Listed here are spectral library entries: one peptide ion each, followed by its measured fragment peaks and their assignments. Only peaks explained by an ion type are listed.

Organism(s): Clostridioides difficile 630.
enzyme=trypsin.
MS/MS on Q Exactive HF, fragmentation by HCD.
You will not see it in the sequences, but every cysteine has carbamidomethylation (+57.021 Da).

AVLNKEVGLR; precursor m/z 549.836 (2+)
'928.56' '0.871' [y8], '911.54' '0.157' [y8-NH3], '815.47' '0.895' [y7], '798.45' '0.162' [y7-NH3], '701.43' '0.534' [y6], '573.34' '0.699' [y5], '541.33' '0.138' [prec-NH3++], '514.31' '0.066' [y9++],
'464.78' '0.366' [y8++], '456.27' '0.076' [y8-NH3++], '444.29' '0.446' [y4], '408.24' '0.220' [y7++], '399.73' '0.069' [y7-NH3++], '345.22' '0.209' [y3], '284.20' '0.073' [b3], '228.13' '0.062' [internal LN],
'175.12' '0.300' [y1], '171.11' '0.546' [b2], '143.12' '1.000' [a2]
Confidence in the match: 0.99

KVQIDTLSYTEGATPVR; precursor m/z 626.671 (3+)
'1048.57' '0.033' [b9], '885.50' '0.125' [b8], '867.50' '0.114' [b8-H2O], '830.44' '0.274' [y8], '798.47' '0.114' [b7], '729.39' '0.329' [y7], '711.38' '0.091' [y7-H2O], '685.39' '0.094' [b6],
'667.38' '0.067' [b6-H2O], '600.35' '0.749' [y6], '584.34' '0.065' [b5], '582.34' '0.054' [y6-H2O], '543.33' '0.118' [y5], '472.29' '0.165' [y4], '469.31' '0.033' [b4], '371.24' '0.202' [y3],
'354.21' '0.115' [y3-NH3], '231.10' '0.037' [internal TE], '203.10' '0.084' [internal TE-CO], '175.12' '0.144' [y1], '136.08' '1.000' [immonium Y], '102.06' '0.061' [immonium E]
Confidence in the match: 0.99